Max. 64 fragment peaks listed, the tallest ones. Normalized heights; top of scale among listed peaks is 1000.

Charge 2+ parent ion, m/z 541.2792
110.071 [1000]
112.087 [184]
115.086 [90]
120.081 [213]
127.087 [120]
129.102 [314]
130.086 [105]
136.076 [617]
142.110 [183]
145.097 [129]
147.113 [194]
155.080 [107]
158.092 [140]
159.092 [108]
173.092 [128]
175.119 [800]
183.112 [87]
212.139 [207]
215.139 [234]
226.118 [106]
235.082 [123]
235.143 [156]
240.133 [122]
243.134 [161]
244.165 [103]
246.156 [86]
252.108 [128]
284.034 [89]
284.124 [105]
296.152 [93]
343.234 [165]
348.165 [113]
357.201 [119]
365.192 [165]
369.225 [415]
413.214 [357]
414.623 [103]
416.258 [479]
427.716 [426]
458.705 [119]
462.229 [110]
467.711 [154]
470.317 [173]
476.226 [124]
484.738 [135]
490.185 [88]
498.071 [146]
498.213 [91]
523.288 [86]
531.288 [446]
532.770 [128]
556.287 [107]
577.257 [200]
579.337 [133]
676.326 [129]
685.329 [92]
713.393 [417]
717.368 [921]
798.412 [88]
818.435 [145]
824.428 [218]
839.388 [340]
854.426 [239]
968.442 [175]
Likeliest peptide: INHWDGAIR, 99%
Modifications: none; Calculated mass: 1080.5465 Da; Mass error: -2.4 ppm; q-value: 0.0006; Protein: Tubulin-specific chaperone D (Tbcd, Q8BYA0); Location: 574-582; Neutral mass: 1080.544 Da; Order taken from the database: G6-I8
What each peak is:
110.071 [1000] <imm(H)>
112.087 [184] <imm(R-NH3)>
115.086 [90] <?>
120.081 [213] <?>
127.087 [120] <?>
129.102 [314] <?>
130.086 [105] <?>
136.076 [617] <?>
142.110 [183] <?>
145.097 [129] <?>
147.113 [194] <?>
155.080 [107] <?>
158.092 [140] <y1-NH3>
159.092 [108] <imm(W)>
173.092 [128] <?>
175.119 [800] <y1>
183.112 [87] <?>
212.139 [207] <?>
215.139 [234] <?>
226.118 [106] <?>
235.082 [123] <?>
235.143 [156] <?>
240.133 [122] <?>
243.134 [161] <?>
244.165 [103] <?>
246.156 [86] <?>
252.108 [128] <?>
284.034 [89] <?>
284.124 [105] <?>
296.152 [93] <?>
343.234 [165] <?>
348.165 [113] <b3-NH3>
357.201 [119] <?>
365.192 [165] <b3>
369.225 [415] <?>
413.214 [357] <?>
414.623 [103] <?>
416.258 [479] <y4>
427.716 [426] <y7++>
458.705 [119] <?>
462.229 [110] <?>
467.711 [154] <?>
470.317 [173] <?>
476.226 [124] <y8-NH3++>
484.738 [135] <y8++>
490.185 [88] <?>
498.071 [146] <?>
498.213 [91] <?>
523.288 [86] <?>
531.288 [446] <y5>
532.770 [128] <parent-NH3++>
556.287 [107] <?>
577.257 [200] <?>
579.337 [133] <?>
676.326 [129] <?>
685.329 [92] <?>
713.393 [417] <?>
717.368 [921] <y6>
798.412 [88] <?>
818.435 [145] <?>
824.428 [218] <?>
839.388 [340] <?>
854.426 [239] <y7>
968.442 [175] <?>

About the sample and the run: Sample organism: Mus musculus. Proteolysis: trypsin. MS2 spectra: HCD, acquired on Orbitrap Exploris 480.